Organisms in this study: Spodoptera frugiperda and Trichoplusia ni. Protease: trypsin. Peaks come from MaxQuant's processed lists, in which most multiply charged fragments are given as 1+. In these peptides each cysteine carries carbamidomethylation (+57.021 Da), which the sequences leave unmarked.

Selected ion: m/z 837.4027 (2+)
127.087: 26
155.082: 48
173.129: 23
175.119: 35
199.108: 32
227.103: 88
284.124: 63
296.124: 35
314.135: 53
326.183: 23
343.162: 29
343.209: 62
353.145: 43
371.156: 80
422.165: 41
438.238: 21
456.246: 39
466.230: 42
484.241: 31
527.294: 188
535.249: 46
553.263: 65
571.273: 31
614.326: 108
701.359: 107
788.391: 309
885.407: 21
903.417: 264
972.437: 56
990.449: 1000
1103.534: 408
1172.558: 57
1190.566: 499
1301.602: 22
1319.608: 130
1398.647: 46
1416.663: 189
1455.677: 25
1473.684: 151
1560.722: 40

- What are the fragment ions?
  {"175.119": "y1 +R", "343.209": "y3 +PA", "527.294": "y5 +PS", "614.326": "y6 +S", "701.359": "y7 +S", "788.391": "y8 +S", "903.417": "y9 +D", "990.449": "y10 +S", "1103.534": "y11 +L", "1190.566": "y12 +S", "1319.608": "y13 +E", "1416.663": "y14 +P", "1473.684": "y15 +G", "1560.722": "y16 +S", "484.241": "b5", "571.273": "b6 +S", "326.183": "y3-NH3", "885.407": "y9-H2O", "972.437": "y10-H2O", "1172.558": "y12-H2O", "1301.602": "y13-H2O", "1398.647": "y14-H2O", "1455.677": "y15-H2O", "466.230": "b5-H2O", "553.263": "b6-H2O", "173.129": "a2", "456.246": "a5", "127.087": "int(GP-CO)", "155.082": "int(GP)", "199.108": "int(PE-CO)", "227.103": "int(PE)", "284.124": "int(GPE)", "296.124": "int(PES-H2O)", "314.135": "int(PES)", "371.156": "int(SGPE)"}

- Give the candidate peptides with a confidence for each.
  LSGPESLSDSSSPSPAR (confidence 0.99)

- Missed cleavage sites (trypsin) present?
  No missed sites.

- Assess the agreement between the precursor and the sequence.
  Compared with the calculated m/z (837.4025), the error amounts to +0.3 ppm.

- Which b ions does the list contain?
  b5 and b6.